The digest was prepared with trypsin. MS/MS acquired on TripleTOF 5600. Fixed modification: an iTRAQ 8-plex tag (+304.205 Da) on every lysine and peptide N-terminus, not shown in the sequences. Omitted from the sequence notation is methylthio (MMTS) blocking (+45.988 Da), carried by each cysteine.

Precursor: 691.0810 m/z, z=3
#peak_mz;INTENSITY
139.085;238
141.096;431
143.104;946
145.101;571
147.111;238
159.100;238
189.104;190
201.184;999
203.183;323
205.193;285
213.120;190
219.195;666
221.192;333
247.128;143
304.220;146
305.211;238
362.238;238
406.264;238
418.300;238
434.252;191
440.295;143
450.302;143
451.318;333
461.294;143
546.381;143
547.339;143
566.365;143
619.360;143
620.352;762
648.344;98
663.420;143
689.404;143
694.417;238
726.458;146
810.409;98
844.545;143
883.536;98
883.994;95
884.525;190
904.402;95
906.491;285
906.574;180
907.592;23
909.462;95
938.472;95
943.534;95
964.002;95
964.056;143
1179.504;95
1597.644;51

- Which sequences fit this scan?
  TVDLKPDWGK
Confidence: 95%

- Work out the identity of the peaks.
  305.211 (intact tag), 406.264 (b1+), 451.318 (y1+), 620.352 (b3+), 689.404 (b7++), 694.417 (y3+), 726.458 (y7++), 906.491 (y5+)